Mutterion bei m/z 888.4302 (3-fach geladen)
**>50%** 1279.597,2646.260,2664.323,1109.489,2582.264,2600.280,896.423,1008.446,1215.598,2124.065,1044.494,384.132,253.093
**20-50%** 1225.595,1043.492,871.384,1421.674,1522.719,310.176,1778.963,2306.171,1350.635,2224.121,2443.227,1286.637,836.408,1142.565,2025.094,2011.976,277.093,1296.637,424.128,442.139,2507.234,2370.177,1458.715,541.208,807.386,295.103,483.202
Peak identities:
y11: 1279.597
y9: 1109.489
y8: 1008.446
y11-CH4SO: 1215.598
b3: 384.132
b2: 253.093
y7: 871.384
y13: 1421.674
y14: 1522.719
y2: 310.176
y12: 1350.635
y12-CH4SO: 1286.637
y14-CH4SO: 1458.715
y7-CH4SO: 807.386
b4: 483.202
Possible sequences:
1. DHMVLLE(+57.02)FVTAAGITHGM(+15.99)DELYK	very weak, 35%
Observed mass: 2662.269 Da

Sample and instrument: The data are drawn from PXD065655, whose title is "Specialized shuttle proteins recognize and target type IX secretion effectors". The sample comes from Flavobacterium johnsoniae. Experimental condition: strain: CJ1827 (streptomycin-resistant derivative of ATCC 17061); material: cell lysate; medium: Casitone Yeast Extract (CYE); extract: anti-GFP co-immunoprecipitation after DSSO cross-linking. The digest was prepared with trypsin. Spectrometer: Q Exactive Plus. Fragments with a clear isotope pattern were recalculated as singly charged ions.